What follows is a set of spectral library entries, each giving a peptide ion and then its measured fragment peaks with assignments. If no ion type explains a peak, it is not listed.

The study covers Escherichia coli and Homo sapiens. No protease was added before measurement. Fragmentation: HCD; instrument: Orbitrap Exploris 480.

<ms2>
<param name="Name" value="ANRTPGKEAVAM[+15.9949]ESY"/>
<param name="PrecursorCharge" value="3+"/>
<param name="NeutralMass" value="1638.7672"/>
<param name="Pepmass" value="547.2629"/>
<productMz>136.08 143.12 171.11 173.09 182.08 201.09 219.08 251.10 269.11 277.08 342.19 348.12 418.72 427.72 443.24 463.25 512.78 539.29 540.28 541.26 597.31 621.82 686.33 720.84 725.41 729.84 854.45 925.48 1024.56</productMz>
<rel_int>71 8 7 9 100 8 13 7 35 11 9 8 7 7 32 14 15 10 9 7 14 15 17 7 13 9 11 10 12</rel_int>
<label>"imm(Y)" "internal-AV-CO" "internal-AV" "internal-EA-CO" "y1" "internal-EA" "internal-AM[+15.9949]" "y2-H2O" "y2" "internal-M[+15.9949]E" "b3" "internal-AM[+15.9949]E" "b8-H2O(2+)" "b8(2+)" "b4" "b9(2+)" "b10(2+)" "b11-H2O(2+)" "b5" "prec-H2O(3+)" "b6" "b12(2+)" "b13(2+)" "b14-H2O(2+)" "b7" "b14(2+)" "b8" "b9" "b10"</label>
</ms2>
Conf.: firm, 99%

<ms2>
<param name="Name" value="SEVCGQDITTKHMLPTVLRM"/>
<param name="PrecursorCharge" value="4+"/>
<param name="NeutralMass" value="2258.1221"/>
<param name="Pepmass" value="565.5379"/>
<productMz>110.07 189.09 217.08 358.71 404.12 518.31 613.35 619.36 698.40 714.40 716.41 762.43 828.45 829.49 921.00 960.54 972.50 1097.60</productMz>
<rel_int>36 71 61 27 11 11 11 19 7 19 100 10 17 23 12 17 17 18</rel_int>
<label>"imm(H)" "a2" "b2" "y6(2+)" "internal-CGQD" "y4" "y10(2+)" "y5" "y6-H2O" "y12(2+)" "y6" "y13-NH3(2+)" "y14(2+)" "y7" "y16(2+)" "y8" "y17(2+)" "y9"</label>
</ms2>
Conf.: firm, 99%